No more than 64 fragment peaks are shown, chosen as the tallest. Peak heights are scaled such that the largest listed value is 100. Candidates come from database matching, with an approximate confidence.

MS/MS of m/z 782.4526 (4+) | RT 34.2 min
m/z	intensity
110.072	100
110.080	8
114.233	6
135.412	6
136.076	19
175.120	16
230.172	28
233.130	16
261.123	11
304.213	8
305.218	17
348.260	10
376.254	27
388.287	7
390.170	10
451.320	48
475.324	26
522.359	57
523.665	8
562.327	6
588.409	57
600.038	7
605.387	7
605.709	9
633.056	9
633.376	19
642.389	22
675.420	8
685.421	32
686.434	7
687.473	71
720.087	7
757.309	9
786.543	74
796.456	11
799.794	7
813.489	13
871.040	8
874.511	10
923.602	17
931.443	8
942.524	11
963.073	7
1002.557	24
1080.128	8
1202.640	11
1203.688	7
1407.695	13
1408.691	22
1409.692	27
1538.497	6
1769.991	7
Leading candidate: [TMTpro]-AVLVVHPDK[TMTpro]ATGQPYEQYAK[TMTpro]
Certainty: confident, 99%
Other candidates: none
Elemental formula: C125[13C]21H231N29[15N]6O39
Theoretical neutral mass: 3125.7695 Da
Share of listed intensity explained: 67%
Neutral mass: 3125.781 Da
Annotated peaks:
* 110.072 = imm(H)
* 136.076 = imm(Y)
* 233.130 = int PY-CO
* 261.123 = int PY
* 305.218 = whole tag
* 348.260 = a1
* 376.254 = b1
* 451.320 = y1
* 475.324 = b2
* 522.359 = y2
* 588.409 = b3
* 642.389 = b13^3
* 685.421 = y3
* 687.473 = b4
* 786.543 = b5
* 796.456 = y4-NH3
* 813.489 = y4
* 923.602 = b6
* 942.524 = y5
* 963.073 = b13^2
* 1202.640 = y7

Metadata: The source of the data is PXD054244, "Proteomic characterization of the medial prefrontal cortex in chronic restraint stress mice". Sample organism: Mus musculus. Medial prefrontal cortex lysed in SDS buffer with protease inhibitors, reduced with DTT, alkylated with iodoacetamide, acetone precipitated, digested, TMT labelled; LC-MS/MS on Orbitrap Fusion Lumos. Conditions of this sample: material: medial prefrontal cortex. The proteins had been digested by trypsin. MS/MS acquired on Orbitrap Fusion Lumos.